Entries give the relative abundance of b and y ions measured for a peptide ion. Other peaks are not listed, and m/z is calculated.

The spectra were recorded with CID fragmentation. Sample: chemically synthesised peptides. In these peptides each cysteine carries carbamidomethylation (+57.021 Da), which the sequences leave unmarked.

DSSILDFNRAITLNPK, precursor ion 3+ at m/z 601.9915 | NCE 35
mz: 203.07, int: 200 [b2]
mz: 236.15, int: 64 [y4++]
mz: 244.17, int: 162 [y2]
mz: 286.67, int: 55 [y5++]
mz: 290.10, int: 187 [b3]
mz: 343.22, int: 114 [y6++]
mz: 358.21, int: 325 [y3]
mz: 378.73, int: 63 [y7++]
mz: 403.18, int: 626 [b4]
mz: 456.78, int: 193 [y8++]
mz: 471.29, int: 622 [y4]
mz: 513.81, int: 603 [y9++]
mz: 516.27, int: 1066 [b5]
mz: 524.76, int: 948 [b9++]
mz: 560.28, int: 1306 [b10++]
mz: 572.34, int: 2168 [y5]
mz: 587.34, int: 1682 [y10++]
mz: 616.82, int: 815 [b11++]
mz: 631.29, int: 198 [b6]
mz: 644.85, int: 3701 [y11++]
mz: 667.34, int: 417 [b12++]
mz: 685.42, int: 1052 [y6]
mz: 701.40, int: 9999 [y12++]
mz: 723.88, int: 208 [b13++]
mz: 756.46, int: 671 [y7]
mz: 757.94, int: 2663 [y13++]
mz: 778.36, int: 176 [b7]
mz: 780.90, int: 245 [b14++]
mz: 801.45, int: 3967 [y14++]
mz: 829.43, int: 163 [b15++]
mz: 844.97, int: 105 [y15++]
mz: 892.40, int: 58 [b8]
mz: 912.56, int: 25 [y8]
mz: 1026.61, int: 18 [y9]
mz: 1048.51, int: 36 [b9]
mz: 1119.54, int: 186 [b10]
mz: 1173.67, int: 2 [y10]
mz: 1232.63, int: 19 [b11]

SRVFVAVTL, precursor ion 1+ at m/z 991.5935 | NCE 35
mz: 343.21, int: 1357 [b3]
mz: 490.28, int: 2834 [b4]
mz: 589.35, int: 3899 [b5]
mz: 649.39, int: 166 [y6]
mz: 660.38, int: 7690 [b6]
mz: 759.45, int: 7172 [b7]
mz: 860.50, int: 9999 [b8]
mz: 904.56, int: 1155 [y8]

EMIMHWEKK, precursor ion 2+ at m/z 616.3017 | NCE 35
mz: 261.09, int: 2381 [b2]
mz: 275.21, int: 4838 [y2]
mz: 321.64, int: 15 [b5++]
mz: 364.20, int: 731 [y5++]
mz: 374.17, int: 1608 [b3]
mz: 404.25, int: 1146 [y3]
mz: 429.72, int: 1887 [y6++]
mz: 486.26, int: 6679 [y7++]
mz: 505.21, int: 362 [b4]
mz: 543.25, int: 1571 [b8++]
mz: 551.78, int: 6298 [y8++]
mz: 590.33, int: 5585 [y4]
mz: 642.27, int: 2049 [b5]
mz: 727.39, int: 7070 [y5]
mz: 828.35, int: 1986 [b6]
mz: 858.43, int: 7558 [y6]
mz: 957.40, int: 9999 [b7]
mz: 971.51, int: 4072 [y7]
mz: 1085.49, int: 5844 [b8]
mz: 1102.55, int: 201 [y8]

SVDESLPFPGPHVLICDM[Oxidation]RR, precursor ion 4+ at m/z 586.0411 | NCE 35
mz: 175.12, int: 28 [y1]
mz: 187.11, int: 767 [b2]
mz: 198.43, int: 9 [y4+++]
mz: 239.63, int: 143 [y3++]
mz: 289.47, int: 20 [y6+++]
mz: 297.14, int: 37 [y4++]
mz: 302.13, int: 467 [b3]
mz: 327.17, int: 66 [y7+++]
mz: 331.22, int: 34 [y2]
mz: 360.19, int: 46 [y8+++]
mz: 377.16, int: 29 [y5++]
mz: 405.87, int: 2 [y9+++]
mz: 431.18, int: 500 [b4]
mz: 433.70, int: 28 [y6++]
mz: 438.23, int: 62 [y10+++]
mz: 457.23, int: 104 [y11+++]
mz: 490.24, int: 1345 [y7++]
mz: 518.21, int: 525 [b5]
mz: 538.61, int: 334 [y13+++]
mz: 539.78, int: 1326 [y8++]
mz: 593.28, int: 24 [y4]
mz: 631.29, int: 1164 [b6]
mz: 632.30, int: 627 [b12++]
mz: 637.66, int: 57 [y16+++]
mz: 656.83, int: 72 [y10++]
mz: 685.35, int: 172 [y11++]
mz: 728.35, int: 170 [b7]
mz: 733.87, int: 4360 [y12++]
mz: 738.38, int: 129 [b14++]
mz: 752.04, int: 89 [y19+++]
mz: 753.31, int: 83 [y5]
mz: 794.92, int: 213 [b15++]
mz: 807.41, int: 355 [y13++]
mz: 855.93, int: 9999 [y14++]
mz: 866.40, int: 15 [y6]
mz: 874.94, int: 7 [b16++]
mz: 875.41, int: 57 [b8]
mz: 912.47, int: 178 [y15++]
mz: 932.45, int: 123 [b17++]
mz: 955.99, int: 530 [y16++]
mz: 972.47, int: 12 [b9]
mz: 979.48, int: 8 [y7]
mz: 1020.51, int: 11 [y17++]
mz: 1078.02, int: 3 [y18++]
mz: 1126.54, int: 4 [b11]

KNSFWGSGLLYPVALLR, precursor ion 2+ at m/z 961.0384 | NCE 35
mz: 288.20, int: 182 [y2]
mz: 330.18, int: 184 [b3]
mz: 401.29, int: 373 [y3]
mz: 432.70, int: 214 [b8++]
mz: 472.32, int: 701 [y4]
mz: 477.25, int: 423 [b4]
mz: 489.25, int: 139 [b9++]
mz: 529.34, int: 72 [y9++]
mz: 545.79, int: 73 [b10++]
mz: 571.39, int: 281 [y5]
mz: 601.37, int: 188 [y11++]
mz: 627.32, int: 276 [b11++]
mz: 663.32, int: 915 [b5]
mz: 668.45, int: 9999 [y6]
mz: 675.85, int: 150 [b12++]
mz: 720.35, int: 619 [b6]
mz: 722.92, int: 306 [y13++]
mz: 725.38, int: 182 [b13++]
mz: 760.90, int: 244 [b14++]
mz: 796.45, int: 295 [y14++]
mz: 807.38, int: 1131 [b7]
mz: 817.44, int: 291 [b15++]
mz: 831.51, int: 7734 [y7]
mz: 839.97, int: 198 [y15++]
mz: 864.40, int: 565 [b8]
mz: 896.99, int: 371 [y16++]
mz: 944.59, int: 6459 [y8]
mz: 977.48, int: 1341 [b9]
mz: 1057.68, int: 1677 [y9]
mz: 1090.57, int: 3208 [b10]
mz: 1114.70, int: 4045 [y10]
mz: 1201.73, int: 3125 [y11]
mz: 1253.63, int: 4592 [b11]
mz: 1258.75, int: 9438 [y12]
mz: 1350.68, int: 152 [b12]
mz: 1444.83, int: 4726 [y13]
mz: 1449.75, int: 582 [b13]
mz: 1520.79, int: 442 [b14]
mz: 1591.90, int: 1119 [y14]
mz: 1633.87, int: 398 [b15]
mz: 1678.93, int: 1640 [y15]
mz: 1746.96, int: 692 [b16]
mz: 1792.97, int: 609 [y16]